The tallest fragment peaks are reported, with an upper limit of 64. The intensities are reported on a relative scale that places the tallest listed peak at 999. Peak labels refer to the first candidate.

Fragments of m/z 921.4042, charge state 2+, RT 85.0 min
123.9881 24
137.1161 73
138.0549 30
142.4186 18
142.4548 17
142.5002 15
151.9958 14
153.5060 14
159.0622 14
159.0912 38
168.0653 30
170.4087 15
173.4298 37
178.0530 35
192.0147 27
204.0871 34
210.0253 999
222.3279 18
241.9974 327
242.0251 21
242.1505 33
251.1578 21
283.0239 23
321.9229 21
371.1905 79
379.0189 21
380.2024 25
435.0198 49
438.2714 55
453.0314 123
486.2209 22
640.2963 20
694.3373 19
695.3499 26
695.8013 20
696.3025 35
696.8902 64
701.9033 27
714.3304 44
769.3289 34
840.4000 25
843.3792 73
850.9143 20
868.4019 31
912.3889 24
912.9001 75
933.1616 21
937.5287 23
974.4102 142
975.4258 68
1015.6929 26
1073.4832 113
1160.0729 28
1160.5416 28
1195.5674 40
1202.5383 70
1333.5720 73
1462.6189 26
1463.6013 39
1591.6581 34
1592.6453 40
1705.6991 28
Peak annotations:
mz,ion
242.1505,y2+ +GR[Label:13C(6)15N(4)]
371.1905,y3+ +E
486.2209,y4+ +D
714.3304,y6+ +VE
843.3792,y7+ +E
974.4102,y8+ +M
1073.4832,y9+ +V
1202.5383,y10+ +E
1333.5720,y11+ +M
1462.6189,y12+ +E
1591.6581,y13+ +E
1705.6991,y14+ +N
251.1578,b2+ +K[Label:13C(6)15N(2)]N
380.2024,b3+ +E
640.2963,b5+ +EM
769.3289,b6+ +E
868.4019,b7+ +V
840.4000,a7+
912.3889,precursor-H2O++
912.9001,precursor-NH3++
Proposed sequence: K[Label:13C(6)15N(2)]NEEMEVMEVEDEGR[Label:13C(6)15N(4)]
Estimated probability: 0.99
Alternative assignments: none in contention
Explained intensity: 27%; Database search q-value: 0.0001; Measured neutral mass: 1840.794 Da; Order not fixed by the main ion series: V10-E11, G14-R15

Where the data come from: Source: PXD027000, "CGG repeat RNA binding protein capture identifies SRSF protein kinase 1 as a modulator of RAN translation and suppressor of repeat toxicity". The biological source of the sample is Homo sapiens. Sample details: strain: HEK293T; material: cells; extract: FLAG pull-down of PP7-tagged RNA. The proteins underwent trypsin digestion. The measurements used Orbitrap Fusion as the mass spectrometer and HCD for fragmentation.